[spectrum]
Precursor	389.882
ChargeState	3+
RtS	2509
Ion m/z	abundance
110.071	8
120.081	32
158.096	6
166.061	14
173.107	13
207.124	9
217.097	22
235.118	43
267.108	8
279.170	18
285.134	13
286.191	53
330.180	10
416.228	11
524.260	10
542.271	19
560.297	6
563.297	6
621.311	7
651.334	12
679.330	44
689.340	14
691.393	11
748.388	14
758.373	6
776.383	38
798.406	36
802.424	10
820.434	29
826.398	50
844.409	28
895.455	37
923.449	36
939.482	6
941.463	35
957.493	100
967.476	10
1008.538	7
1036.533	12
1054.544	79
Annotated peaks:
279.170 → y2 +FL
416.228 → y3 +H
563.297 → y4 +F
691.393 → y5 +K
820.434 → y6 +E
957.493 → y7 +H
1054.544 → y8 +P
1036.533 → b8
802.424 → y6-H2O
939.482 → y7-H2O
1008.538 → a8
542.271 → int HEKF
560.297 → int KFHF
776.383 → int PHEKFH
110.071 → immonium H
120.081 → immonium F
Ranked matches:
- LPHEKFHFL, secure, 99%
Modifications: none; Backbone bonds with an ion: 8 of 8; Residues the ladder does not order: none

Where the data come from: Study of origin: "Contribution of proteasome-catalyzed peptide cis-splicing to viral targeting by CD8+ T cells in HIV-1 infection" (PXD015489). The sample material stems from Homo sapiens. Experimental condition: strain: C8166; material: T cell line cells; treatment: uninfected; extract: HLA class I-bound peptides (W6/32 immunoprecipitation). No digest: the peptides were measured without adding a protease. The mass spectrometer was Orbitrap Fusion Lumos.